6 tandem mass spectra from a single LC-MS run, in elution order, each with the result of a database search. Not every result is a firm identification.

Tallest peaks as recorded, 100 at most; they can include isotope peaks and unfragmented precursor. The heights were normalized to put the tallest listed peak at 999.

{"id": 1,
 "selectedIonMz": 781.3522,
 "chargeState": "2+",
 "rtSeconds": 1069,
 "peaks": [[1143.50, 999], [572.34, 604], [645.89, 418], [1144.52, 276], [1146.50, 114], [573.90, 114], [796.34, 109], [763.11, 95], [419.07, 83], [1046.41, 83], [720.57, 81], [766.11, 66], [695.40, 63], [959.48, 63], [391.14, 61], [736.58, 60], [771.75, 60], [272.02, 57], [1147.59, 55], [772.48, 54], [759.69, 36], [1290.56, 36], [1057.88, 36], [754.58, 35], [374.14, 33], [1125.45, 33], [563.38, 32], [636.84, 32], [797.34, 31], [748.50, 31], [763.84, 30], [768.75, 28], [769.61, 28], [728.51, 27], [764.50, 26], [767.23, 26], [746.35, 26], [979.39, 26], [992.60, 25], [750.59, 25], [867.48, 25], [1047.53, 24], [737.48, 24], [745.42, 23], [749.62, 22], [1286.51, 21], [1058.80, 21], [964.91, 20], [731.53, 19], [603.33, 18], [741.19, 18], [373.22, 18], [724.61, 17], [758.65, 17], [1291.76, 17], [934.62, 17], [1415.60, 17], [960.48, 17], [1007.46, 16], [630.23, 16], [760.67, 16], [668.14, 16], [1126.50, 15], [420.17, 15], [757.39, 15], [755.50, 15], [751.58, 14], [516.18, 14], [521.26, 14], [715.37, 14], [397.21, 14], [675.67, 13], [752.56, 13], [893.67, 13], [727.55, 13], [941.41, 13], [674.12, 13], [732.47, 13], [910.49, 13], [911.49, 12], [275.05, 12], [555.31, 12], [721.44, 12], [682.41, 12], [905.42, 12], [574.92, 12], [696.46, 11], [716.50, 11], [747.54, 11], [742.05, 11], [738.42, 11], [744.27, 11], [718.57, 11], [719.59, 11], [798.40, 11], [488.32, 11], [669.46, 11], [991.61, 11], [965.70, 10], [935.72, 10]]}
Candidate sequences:
1. GDVFPSYTC(cam)TC(pam)LK | more likely than not, 70%
2. another sequence or form | less likely, 30%
Observed mass: 1560.690 Da
Assignments:
- 272.02: b3
- 391.14: a4
- 419.07: b4
- 420.17: b4 13C
- 572.34: y9^2
- 645.89: y10^2
- 748.50: b7-H2O
- 772.48: prec-H2O^2
- 796.34: y6
- 797.34: y6 13C
- 867.48: b8
- 959.48: y7
- 960.48: y7 13C
- 1046.41: y8
- 1047.53: y8 13C
- 1125.45: y9-H2O
- 1143.50: y9
- 1144.52: y9 13C
- 1290.56: y10
- 1291.76: y10 13C

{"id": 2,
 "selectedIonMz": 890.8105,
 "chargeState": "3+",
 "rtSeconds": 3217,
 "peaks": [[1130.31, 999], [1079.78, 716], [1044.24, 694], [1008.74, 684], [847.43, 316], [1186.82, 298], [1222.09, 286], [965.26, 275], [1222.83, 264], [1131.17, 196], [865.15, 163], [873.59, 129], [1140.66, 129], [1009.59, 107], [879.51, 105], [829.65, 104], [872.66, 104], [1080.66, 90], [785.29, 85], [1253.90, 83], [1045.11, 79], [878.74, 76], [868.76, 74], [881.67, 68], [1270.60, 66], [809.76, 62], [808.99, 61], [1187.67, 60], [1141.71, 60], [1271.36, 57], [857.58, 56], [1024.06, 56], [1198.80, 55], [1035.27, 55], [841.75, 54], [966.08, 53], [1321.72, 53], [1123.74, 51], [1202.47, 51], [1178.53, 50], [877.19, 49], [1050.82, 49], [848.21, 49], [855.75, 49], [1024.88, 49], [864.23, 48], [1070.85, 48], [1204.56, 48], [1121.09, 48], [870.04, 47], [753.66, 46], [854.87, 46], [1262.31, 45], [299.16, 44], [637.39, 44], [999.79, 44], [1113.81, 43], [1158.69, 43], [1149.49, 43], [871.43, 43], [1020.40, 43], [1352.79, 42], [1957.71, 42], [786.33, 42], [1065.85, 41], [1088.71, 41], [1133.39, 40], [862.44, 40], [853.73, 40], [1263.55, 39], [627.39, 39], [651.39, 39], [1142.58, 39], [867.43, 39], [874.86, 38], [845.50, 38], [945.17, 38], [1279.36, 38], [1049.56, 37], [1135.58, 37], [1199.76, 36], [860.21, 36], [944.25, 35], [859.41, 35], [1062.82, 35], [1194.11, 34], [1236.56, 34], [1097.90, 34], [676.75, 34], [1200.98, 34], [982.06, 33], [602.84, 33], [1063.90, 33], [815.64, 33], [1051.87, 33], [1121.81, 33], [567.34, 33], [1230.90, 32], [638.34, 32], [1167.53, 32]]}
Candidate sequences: none found
Observed mass: 2669.410 Da

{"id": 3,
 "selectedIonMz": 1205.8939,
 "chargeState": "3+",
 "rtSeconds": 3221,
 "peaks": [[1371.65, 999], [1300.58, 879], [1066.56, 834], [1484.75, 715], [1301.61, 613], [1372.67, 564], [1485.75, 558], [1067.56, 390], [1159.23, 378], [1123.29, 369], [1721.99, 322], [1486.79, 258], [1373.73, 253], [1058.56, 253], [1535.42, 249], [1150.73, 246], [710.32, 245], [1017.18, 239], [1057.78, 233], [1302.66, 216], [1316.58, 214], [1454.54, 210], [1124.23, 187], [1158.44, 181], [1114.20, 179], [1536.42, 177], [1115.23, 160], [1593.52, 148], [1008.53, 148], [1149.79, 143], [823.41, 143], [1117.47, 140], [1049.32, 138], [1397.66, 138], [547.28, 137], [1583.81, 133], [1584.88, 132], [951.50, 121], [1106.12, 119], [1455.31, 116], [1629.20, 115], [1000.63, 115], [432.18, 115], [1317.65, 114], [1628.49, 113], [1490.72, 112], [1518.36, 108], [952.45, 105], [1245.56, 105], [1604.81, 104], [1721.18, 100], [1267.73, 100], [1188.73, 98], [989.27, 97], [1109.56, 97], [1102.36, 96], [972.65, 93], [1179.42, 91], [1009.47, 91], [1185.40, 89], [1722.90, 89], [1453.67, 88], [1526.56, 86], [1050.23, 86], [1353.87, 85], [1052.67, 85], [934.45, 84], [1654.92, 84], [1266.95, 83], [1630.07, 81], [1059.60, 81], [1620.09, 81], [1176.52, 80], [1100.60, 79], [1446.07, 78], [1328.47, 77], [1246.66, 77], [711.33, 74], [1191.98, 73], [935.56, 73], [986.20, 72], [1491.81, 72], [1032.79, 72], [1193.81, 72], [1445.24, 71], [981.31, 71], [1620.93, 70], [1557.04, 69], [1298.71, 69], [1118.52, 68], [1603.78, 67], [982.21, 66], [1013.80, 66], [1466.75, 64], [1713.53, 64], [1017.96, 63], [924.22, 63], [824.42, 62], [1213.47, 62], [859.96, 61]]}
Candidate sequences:
1. YNLNFHEAQQAC(pam)LDQDAVIASFDQLYDAWR | more likely than not, 70%
2. another sequence or form | less likely, 30%
Observed mass: 3614.660 Da
Assignments:
- 432.18: y3
- 547.28: y4
- 710.32: y5
- 711.33: y5 13C
- 823.41: y6
- 824.42: y6 13C
- 859.96: b14^2
- 934.45: y7-NH3
- 951.50: y7
- 972.65: b16-H2O^2
- 981.31: b16^2
- 1017.18: b17^2
- 1066.56: y8 or b18^2
- 1117.47: b9
- 1118.52: b9 13C
- 1123.29: b19^2
- 1150.73: y19^2
- 1158.44: b20^2
- 1213.47: y9
- 1245.56: b10
- 1246.66: b10 13C
- 1298.71: b11-H2O
- 1300.58: y10
- 1301.61: y10 13C
- 1316.58: b11
- 1317.65: b11 13C
- 1371.65: y11
- 1372.67: y11 13C
- 1453.67: b25^2
- 1466.75: y12-H2O
- 1484.75: y12
- 1485.75: y12 13C
- 1490.72: b12
- 1491.81: b12 13C
- 1535.42: b26^2
- 1583.81: y13
- 1584.88: y13 13C
- 1603.78: b13
- 1628.49: b28^2
- 1654.92: y14
- 1721.18: b29^2

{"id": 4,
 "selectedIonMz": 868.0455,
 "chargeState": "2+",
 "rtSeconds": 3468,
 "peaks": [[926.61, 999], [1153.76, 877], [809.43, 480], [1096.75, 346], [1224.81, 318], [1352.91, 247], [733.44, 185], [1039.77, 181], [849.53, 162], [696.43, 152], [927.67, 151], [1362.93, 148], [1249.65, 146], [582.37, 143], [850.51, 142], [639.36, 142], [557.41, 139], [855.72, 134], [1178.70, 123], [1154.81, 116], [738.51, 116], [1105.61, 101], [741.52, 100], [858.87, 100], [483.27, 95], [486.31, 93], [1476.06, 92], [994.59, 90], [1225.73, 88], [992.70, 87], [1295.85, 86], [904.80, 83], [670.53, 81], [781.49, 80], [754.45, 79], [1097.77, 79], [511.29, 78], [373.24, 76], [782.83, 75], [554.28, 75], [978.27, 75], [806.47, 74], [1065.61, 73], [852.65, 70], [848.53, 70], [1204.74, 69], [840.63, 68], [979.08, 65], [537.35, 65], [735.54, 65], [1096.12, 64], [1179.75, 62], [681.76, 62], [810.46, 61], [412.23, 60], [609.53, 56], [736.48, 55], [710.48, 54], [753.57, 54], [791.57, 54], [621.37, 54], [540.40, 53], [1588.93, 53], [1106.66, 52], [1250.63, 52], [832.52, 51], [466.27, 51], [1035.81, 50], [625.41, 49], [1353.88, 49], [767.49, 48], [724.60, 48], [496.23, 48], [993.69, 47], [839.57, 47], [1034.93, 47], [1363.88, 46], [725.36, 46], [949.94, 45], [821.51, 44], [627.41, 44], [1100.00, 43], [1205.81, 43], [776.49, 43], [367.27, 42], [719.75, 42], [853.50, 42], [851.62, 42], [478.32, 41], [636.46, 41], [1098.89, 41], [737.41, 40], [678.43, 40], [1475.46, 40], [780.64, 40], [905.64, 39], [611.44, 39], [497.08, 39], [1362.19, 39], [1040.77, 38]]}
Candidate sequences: unidentified
Observed mass: 1734.076 Da

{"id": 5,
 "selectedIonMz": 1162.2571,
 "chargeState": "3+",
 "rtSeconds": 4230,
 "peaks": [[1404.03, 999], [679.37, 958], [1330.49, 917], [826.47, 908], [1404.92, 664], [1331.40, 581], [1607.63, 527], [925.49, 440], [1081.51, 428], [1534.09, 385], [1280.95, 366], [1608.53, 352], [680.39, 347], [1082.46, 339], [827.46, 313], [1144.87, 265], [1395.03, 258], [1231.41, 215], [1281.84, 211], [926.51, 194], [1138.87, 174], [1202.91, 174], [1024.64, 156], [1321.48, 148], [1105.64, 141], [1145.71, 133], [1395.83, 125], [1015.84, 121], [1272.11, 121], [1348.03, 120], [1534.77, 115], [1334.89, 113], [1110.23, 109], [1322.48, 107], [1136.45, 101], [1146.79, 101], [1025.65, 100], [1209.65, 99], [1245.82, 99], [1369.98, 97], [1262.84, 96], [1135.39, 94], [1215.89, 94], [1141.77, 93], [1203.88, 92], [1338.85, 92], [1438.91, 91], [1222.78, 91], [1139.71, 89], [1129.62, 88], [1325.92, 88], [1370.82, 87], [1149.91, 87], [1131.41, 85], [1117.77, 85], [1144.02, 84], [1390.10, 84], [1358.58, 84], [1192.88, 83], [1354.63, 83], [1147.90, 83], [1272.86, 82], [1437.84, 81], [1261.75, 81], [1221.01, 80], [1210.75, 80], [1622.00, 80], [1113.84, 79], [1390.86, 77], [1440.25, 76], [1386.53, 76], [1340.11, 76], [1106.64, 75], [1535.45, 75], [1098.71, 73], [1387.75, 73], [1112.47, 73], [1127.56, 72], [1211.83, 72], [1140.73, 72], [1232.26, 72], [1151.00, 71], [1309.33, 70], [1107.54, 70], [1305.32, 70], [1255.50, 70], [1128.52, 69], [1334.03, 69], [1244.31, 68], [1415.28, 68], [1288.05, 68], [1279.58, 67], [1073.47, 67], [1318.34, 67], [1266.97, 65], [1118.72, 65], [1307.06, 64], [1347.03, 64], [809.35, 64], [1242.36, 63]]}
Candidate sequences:
1. YKC(cam)EVIE(me)GLEDDTVVVALDLQGVVFPYFPR | less likely, 10%
2. YKC(cam)EVIEGLE(me)DDTVVVALDLQGVVFPYFPR | less likely, 10%
3. YKC(cam)EVIEGLEDD(me)TVVVALDLQGVVFPYFPR | less likely, 5%
4. another sequence or form | more likely than not, 75%
Observed mass: 3483.749 Da
Assignments (top candidate):
- 679.37: y5
- 826.47: y6
- 827.46: y6 13C
- 925.49: y7
- 926.51: y7 13C
- 1024.64: y8 or b18^2
- 1081.51: y9
- 1082.46: y9 13C
- 1129.62: b20-H2O^2
- 1138.87: b20^2
- 1202.91: b21^2
- 1209.65: y10
- 1210.75: y10 13C
- 1231.41: b22^2
- 1280.95: b23^2
- 1330.49: b24^2
- 1404.03: b25^2
- 1437.84: y12
- 1438.91: y12 13C
- 1534.09: b27^2
- 1607.63: b28^2
- 1622.00: y14

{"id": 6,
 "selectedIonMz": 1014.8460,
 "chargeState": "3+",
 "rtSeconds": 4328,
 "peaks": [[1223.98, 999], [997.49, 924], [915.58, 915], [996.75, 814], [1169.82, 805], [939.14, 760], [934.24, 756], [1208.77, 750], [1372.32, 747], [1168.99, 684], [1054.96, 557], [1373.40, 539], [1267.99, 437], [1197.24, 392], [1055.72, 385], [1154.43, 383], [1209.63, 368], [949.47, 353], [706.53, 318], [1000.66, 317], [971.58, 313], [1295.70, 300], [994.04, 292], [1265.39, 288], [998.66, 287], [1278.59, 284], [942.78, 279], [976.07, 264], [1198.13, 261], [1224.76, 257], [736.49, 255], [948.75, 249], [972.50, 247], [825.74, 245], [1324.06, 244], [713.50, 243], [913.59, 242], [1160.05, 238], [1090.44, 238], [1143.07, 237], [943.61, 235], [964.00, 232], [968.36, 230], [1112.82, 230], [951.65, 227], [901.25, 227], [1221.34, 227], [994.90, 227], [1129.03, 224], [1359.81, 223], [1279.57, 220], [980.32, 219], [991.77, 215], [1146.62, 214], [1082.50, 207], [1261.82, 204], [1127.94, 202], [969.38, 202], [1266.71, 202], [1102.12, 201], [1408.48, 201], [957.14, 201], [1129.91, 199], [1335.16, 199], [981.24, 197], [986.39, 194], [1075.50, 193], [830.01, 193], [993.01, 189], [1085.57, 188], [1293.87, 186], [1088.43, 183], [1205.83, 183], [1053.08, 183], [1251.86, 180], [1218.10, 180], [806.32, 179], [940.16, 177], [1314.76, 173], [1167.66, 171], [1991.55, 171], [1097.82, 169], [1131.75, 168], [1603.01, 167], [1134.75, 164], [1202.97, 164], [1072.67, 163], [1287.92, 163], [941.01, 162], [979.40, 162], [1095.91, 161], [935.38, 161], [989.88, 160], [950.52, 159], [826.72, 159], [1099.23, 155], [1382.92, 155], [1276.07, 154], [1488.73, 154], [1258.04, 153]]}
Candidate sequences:
1. LPIIDIAPM(ox)DIGGPEQEFGVDIGPVC(pam)FL | less likely, 35%
2. another sequence or form | more likely than not, 65%
Observed mass: 3041.516 Da
Assignments:
- 706.53: y6
- 736.49: b7
- 830.01: b16-H2O^2
- 934.24: y8
- 935.38: y8 13C
- 980.32: b9
- 996.75: b19-H2O^2
- 1054.96: b20^2
- 1090.44: y10
- 1112.82: b21^2
- 1168.99: b22^2
- 1208.77: b11
- 1209.63: b11 13C
- 1295.70: b25^2
- 1382.92: b26^2

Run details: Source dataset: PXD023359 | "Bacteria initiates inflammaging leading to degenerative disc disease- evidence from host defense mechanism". The sample analysed here came from Homo sapiens. Conditions of this sample: clinical group: herniated disc. The protease here was trypsin. Mass spectrometer: LTQ Orbitrap Velos. Fragmentation method: CID. Fragment masses are of low resolution, good to about 0.5 m/z.